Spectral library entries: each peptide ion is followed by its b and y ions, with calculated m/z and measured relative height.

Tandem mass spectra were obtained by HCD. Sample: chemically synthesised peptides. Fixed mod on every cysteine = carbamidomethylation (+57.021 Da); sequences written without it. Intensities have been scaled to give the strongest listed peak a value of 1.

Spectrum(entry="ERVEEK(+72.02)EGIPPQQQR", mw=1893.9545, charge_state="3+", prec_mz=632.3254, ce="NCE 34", ions={175.12: (0.173, "y1"), 286.15: (0.017, "b2"), 303.18: (0.017, "y2"), 328.68: (0.148, "y5++"), 377.20: (0.642, "y6++"), 385.22: (0.013, "b3"), 486.74: (0.017, "b7++"), 514.26: (0.034, "b4"), 559.29: (0.052, "y4"), 643.30: (0.095, "b5"), 656.35: (0.298, "y5"), 753.40: (1.000, "y6"), 843.42: (0.063, "b6"), 923.51: (0.032, "y8"), 972.46: (0.115, "b7"), 1029.48: (0.567, "b8"), 1142.57: (0.177, "b9")})

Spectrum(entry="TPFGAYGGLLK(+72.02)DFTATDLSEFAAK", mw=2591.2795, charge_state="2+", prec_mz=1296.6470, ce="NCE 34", ions={147.11: (0.328, "y1"), 199.11: (0.489, "b2"), 218.15: (0.520, "y2"), 289.19: (0.572, "y3"), 346.18: (0.343, "b3"), 403.20: (0.768, "b4"), 436.26: (1.000, "y4"), 474.23: (0.976, "b5"), 565.30: (0.432, "y5"), 637.30: (0.394, "b6"), 646.83: (0.055, "b12++"), 652.33: (0.818, "y6"), 694.32: (0.117, "b7"), 720.36: (0.063, "b13++"), 751.34: (0.331, "b8"), 765.41: (0.826, "y7"), 770.89: (0.039, "b14++"), 864.43: (0.529, "b9"), 880.44: (0.475, "y8"), 977.51: (0.397, "b10"), 978.50: (0.205, "y18++"), 981.49: (0.607, "y9"), 1052.53: (0.569, "y10"), 1153.57: (0.630, "y11"), 1177.63: (0.223, "b11"), 1292.65: (0.309, "b12"), 1300.64: (0.594, "y12"), 1415.67: (0.862, "y13"), 1439.72: (0.115, "b13"), 1540.77: (0.057, "b14"), 1611.81: (0.042, "b15"), 1615.79: (0.607, "y14"), 1728.87: (0.305, "y15"), 1841.95: (0.101, "y16"), 1898.97: (0.111, "y17"), 1956.00: (0.262, "y18")})

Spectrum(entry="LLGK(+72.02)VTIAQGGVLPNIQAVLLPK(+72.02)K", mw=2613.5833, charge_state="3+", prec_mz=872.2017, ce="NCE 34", ions={147.11: (0.111, "y1"), 284.20: (0.040, "b3"), 347.23: (0.126, "y2"), 444.28: (1.000, "y3"), 484.31: (0.139, "b4"), 527.32: (0.067, "b10++"), 555.83: (0.082, "b11++"), 557.37: (0.185, "y4"), 583.38: (0.101, "b5"), 646.90: (0.108, "y11++"), 670.45: (0.137, "y5"), 684.43: (0.101, "b6"), 769.52: (0.105, "y6"), 797.51: (0.123, "b7"), 840.56: (0.140, "y7"), 968.61: (0.128, "y8"), 1081.70: (0.061, "y9"), 1110.65: (0.082, "b11"), 1209.72: (0.115, "b12"), 1292.79: (0.324, "y11"), 1322.80: (0.056, "b13"), 1405.88: (0.062, "y12")})

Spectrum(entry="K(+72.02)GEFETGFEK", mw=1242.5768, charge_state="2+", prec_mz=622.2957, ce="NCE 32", ions={147.11: (1.000, "y1"), 258.14: (0.817, "b2"), 276.16: (0.287, "y2"), 291.15: (0.007, "y5++"), 387.19: (0.740, "b3"), 411.19: (0.013, "b7++"), 423.22: (0.125, "y3"), 480.25: (0.560, "y4"), 522.24: (0.013, "y9++"), 534.26: (0.076, "b4"), 549.24: (0.012, "b9++"), 581.29: (0.414, "y5"), 663.30: (0.070, "b5"), 710.34: (0.249, "y6"), 764.35: (0.021, "b6"), 821.37: (0.006, "b7"), 857.40: (0.491, "y7"), 968.44: (0.153, "b8"), 986.45: (0.283, "y8"), 1043.47: (0.797, "y9"), 1097.48: (0.036, "b9")})